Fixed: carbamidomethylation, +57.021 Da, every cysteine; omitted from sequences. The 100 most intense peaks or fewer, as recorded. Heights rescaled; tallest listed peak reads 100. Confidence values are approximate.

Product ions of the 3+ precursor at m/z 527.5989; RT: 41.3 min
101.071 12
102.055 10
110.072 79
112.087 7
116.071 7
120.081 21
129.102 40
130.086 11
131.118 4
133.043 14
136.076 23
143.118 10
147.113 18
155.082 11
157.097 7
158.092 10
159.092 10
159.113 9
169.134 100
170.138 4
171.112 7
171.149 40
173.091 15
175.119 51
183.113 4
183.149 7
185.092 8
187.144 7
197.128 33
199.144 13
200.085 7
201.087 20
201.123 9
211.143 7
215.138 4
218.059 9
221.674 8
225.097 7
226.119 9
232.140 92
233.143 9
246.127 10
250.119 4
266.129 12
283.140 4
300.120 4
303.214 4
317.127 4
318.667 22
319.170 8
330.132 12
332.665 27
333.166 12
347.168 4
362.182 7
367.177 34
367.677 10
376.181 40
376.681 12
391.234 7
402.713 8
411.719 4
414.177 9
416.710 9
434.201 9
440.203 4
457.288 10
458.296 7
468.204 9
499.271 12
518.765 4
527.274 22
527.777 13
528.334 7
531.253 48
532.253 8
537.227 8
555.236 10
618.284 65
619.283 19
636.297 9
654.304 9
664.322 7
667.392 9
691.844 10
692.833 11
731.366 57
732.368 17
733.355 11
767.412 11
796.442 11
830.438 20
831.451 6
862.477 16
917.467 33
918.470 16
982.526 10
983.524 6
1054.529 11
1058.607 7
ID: PVCGLHSVISPSDGR
P(correct): 99%
Mods: only the fixed ones | Chemical formula: C66H109N21O22S | Calculated mass: 1579.7777 Da | Intensity explained: 62% | Cleavages seen: 12 of 14 | From protein: Phosphatidylserine decarboxylase proenzyme, mitochondrial (PISD, Q9UG56) | Position in protein: 179-193 | Protein's organism: Homo sapiens | Observed mass: 1579.775 Da | Stretches of unproven order: P1-V2, C3-G4
Marked peaks: a2 at 169.13, y2 at 232.14, immonium H at 110.07, y6 at 618.28, y7 at 731.37, y1 at 175.12, y5 at 531.25, b7++ at 376.18, b7-H2O++ at 367.18, y9 at 917.47, b2 at 197.13, b6++ at 332.67, y8 at 830.44, y6 isotope at 619.28, y7 isotope at 732.37, y9 isotope at 918.47, immonium C(cam) at 133.04, b7++ isotope at 376.68, y5++ at 266.13, b6++ isotope at 333.17, y13++ at 692.83, y10 at 1054.53, y1-NH3 at 158.09, internal GL-CO at 143.12, b7-H2O++ isotope at 367.68, y4 at 434.20, y2 isotope at 233.14, internal CGLH at 468.20, b8-H2O++ at 416.71, internal IS at 201.12, b4 at 414.18, internal CG at 218.06, internal SP at 185.09, y5 isotope at 532.25, internal HS at 225.10, immonium R-NH3 at 112.09, internal GL at 171.11, b6 at 664.32, internal SP-CO at 157.10, internal PSD at 300.12, a2 isotope at 170.14, internal VCG at 317.13, y3 at 347.17, y10-H2O++ at 518.77, internal IS-H2O at 183.11

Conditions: The sample was obtained from Homo sapiens. Recorded for this sample: material: colon tissue; method: LC-MS/MS, Q Exactive HF. Cleaved with trypsin. Spectra were acquired by HCD fragmentation.